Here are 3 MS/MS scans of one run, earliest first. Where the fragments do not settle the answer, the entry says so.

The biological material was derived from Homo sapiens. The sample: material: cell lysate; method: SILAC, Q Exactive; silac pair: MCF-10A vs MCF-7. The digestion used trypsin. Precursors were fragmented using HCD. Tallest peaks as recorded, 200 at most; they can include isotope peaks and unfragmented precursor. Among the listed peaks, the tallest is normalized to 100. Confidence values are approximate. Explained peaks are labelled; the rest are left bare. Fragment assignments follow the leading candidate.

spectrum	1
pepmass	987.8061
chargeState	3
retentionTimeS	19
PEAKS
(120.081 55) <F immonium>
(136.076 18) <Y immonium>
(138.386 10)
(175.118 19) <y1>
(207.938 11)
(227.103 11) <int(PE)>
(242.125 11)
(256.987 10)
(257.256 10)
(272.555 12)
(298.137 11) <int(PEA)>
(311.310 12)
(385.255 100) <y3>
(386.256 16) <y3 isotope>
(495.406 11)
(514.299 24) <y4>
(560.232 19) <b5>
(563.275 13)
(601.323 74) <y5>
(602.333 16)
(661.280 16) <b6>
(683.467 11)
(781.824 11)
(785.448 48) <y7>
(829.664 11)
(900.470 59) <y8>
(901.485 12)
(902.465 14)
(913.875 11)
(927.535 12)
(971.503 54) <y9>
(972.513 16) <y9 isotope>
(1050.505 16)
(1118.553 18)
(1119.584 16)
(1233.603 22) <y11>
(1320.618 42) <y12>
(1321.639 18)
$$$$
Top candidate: FDPEATQ[Deamidated]FIEYSVLSDFADALSEPLR
Confidence in the match: low, 60%
Not ruled out: FDPEATQFIEYSVLSDFADALSEPLR selected as M+1 - very low, 25%
Either deamidation, or the instrument picked a heavier isotope.

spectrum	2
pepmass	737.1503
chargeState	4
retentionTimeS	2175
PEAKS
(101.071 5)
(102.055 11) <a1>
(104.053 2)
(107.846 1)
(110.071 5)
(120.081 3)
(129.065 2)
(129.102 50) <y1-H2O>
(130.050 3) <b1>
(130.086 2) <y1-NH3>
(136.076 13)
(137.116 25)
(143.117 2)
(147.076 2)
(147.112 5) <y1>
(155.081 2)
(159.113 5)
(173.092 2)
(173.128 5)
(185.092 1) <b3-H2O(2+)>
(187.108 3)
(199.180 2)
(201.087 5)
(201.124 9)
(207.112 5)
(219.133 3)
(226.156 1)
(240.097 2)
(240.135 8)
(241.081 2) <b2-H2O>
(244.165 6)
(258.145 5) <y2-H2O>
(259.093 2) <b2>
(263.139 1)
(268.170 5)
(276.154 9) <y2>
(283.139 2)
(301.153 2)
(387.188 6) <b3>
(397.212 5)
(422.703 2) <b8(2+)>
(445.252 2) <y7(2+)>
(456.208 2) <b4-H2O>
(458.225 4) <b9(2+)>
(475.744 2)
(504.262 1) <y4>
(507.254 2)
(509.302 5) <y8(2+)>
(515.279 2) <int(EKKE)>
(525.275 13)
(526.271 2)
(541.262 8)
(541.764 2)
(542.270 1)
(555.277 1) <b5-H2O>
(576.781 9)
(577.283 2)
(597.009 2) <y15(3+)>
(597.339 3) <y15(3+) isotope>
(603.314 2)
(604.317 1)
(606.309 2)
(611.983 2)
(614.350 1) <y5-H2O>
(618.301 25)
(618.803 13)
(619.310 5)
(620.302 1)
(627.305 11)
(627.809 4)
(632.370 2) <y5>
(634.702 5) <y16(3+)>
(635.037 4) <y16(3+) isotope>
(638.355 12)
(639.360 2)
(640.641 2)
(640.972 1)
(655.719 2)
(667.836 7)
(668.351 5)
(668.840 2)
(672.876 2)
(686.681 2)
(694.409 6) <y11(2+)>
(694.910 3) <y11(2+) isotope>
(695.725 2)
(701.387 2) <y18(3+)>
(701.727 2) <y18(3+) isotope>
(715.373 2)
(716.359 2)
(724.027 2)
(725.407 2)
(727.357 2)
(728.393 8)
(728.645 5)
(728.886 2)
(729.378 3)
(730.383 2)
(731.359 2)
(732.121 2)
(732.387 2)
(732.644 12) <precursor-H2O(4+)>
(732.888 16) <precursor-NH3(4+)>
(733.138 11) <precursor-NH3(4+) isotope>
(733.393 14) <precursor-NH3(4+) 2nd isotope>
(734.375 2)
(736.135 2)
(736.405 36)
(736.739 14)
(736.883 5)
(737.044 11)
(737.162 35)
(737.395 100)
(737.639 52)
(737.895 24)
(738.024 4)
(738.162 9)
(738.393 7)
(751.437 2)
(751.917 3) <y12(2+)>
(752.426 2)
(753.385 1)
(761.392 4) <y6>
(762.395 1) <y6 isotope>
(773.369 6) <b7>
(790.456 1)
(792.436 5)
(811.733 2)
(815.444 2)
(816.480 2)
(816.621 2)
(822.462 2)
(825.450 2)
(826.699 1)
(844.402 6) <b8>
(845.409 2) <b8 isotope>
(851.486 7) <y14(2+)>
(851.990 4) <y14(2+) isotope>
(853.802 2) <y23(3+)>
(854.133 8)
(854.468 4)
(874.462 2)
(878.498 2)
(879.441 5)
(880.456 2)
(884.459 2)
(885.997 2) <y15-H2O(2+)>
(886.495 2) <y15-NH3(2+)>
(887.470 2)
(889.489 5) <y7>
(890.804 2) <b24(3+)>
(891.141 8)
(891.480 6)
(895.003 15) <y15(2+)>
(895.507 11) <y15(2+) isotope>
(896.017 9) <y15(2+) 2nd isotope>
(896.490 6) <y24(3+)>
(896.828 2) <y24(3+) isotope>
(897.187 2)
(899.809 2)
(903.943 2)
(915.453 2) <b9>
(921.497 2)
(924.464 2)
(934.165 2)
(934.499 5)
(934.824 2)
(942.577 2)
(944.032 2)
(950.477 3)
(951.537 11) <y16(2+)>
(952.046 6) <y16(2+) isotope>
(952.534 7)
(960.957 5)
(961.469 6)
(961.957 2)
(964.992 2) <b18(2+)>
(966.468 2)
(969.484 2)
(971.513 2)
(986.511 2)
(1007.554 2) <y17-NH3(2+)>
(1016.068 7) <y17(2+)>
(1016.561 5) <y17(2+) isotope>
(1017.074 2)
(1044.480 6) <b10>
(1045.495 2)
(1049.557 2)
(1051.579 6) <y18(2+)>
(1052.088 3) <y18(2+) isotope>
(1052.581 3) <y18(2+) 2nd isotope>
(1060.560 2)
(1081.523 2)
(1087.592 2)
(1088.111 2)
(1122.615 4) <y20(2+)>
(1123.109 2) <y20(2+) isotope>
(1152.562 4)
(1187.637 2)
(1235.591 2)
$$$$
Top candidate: [Acetyl]-SEKSVEAAAELSAKDLKEKKEKVEEK
Confidence in the match: very high, 99%
Not ruled out: nothing close

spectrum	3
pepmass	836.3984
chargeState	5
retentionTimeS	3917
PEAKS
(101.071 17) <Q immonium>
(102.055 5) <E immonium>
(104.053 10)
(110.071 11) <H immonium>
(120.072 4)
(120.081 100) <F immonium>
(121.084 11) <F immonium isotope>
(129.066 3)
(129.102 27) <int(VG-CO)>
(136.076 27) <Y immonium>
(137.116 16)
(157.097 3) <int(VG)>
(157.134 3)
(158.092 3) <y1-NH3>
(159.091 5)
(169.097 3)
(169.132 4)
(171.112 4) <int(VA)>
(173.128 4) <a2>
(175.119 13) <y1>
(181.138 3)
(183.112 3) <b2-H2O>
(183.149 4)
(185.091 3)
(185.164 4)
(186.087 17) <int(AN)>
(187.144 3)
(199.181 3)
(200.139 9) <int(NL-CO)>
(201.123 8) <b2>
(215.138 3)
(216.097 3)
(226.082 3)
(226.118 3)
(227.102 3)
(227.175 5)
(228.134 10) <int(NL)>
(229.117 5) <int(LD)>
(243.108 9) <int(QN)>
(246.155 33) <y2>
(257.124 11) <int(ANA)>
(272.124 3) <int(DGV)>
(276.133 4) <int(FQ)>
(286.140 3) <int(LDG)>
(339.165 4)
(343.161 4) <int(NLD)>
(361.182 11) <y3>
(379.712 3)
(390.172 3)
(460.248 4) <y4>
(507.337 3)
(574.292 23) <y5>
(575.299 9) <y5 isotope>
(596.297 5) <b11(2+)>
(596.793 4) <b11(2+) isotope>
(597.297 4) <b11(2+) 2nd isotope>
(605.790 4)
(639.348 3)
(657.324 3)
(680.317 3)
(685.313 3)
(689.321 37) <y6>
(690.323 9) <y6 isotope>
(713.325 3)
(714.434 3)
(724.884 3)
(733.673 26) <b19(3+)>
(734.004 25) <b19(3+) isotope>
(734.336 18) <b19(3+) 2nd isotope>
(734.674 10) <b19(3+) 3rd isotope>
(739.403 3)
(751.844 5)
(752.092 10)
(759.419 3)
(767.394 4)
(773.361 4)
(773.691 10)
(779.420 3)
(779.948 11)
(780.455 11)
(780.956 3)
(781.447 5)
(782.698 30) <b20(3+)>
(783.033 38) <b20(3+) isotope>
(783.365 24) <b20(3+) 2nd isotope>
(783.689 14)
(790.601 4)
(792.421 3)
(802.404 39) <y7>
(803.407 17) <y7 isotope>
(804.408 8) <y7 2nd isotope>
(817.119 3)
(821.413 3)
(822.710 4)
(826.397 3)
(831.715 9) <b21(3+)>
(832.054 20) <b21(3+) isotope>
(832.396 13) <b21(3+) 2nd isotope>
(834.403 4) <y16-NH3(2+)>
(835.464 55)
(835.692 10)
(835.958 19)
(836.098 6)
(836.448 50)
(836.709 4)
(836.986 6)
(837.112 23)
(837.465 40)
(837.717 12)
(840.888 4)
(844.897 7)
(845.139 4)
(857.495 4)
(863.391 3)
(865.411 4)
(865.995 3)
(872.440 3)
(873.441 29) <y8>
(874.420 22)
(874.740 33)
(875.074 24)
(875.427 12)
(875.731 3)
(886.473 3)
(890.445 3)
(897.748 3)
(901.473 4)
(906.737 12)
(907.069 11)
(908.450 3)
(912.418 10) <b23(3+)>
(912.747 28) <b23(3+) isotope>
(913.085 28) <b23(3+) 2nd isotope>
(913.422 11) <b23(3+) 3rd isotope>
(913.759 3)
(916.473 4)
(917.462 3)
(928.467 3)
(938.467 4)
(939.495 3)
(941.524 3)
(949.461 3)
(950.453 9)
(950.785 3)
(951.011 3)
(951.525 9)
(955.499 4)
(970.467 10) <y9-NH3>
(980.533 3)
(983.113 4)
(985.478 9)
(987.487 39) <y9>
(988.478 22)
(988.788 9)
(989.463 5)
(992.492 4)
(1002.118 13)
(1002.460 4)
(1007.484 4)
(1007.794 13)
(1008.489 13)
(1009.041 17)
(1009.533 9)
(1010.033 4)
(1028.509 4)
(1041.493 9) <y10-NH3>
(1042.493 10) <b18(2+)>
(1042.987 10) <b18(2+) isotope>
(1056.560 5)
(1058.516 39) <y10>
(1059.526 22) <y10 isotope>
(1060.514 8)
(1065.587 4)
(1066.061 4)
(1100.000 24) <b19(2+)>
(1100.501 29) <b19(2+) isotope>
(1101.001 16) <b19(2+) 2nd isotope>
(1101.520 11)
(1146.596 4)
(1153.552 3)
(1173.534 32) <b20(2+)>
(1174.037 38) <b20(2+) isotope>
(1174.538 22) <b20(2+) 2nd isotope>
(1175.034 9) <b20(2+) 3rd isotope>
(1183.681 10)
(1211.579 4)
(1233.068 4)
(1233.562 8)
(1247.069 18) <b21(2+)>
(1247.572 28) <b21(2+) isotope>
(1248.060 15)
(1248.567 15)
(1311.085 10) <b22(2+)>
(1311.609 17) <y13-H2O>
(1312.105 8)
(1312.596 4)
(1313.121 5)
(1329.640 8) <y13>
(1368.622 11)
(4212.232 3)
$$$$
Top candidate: VTSHQNRVGPDTERIYDDDFFQNLDGVANALDNVDAR selected as M+1
Confidence in the match: moderate, 75%
Not ruled out: VTSHQNRVGPDTERIYDDDFFQN[Deamidated]LDGVANALDNVDAR - very low, 10%; VTSHQNRVGPDTERIYDDDFFQ[Deamidated]NLDGVANALDNVDAR - very low, 5%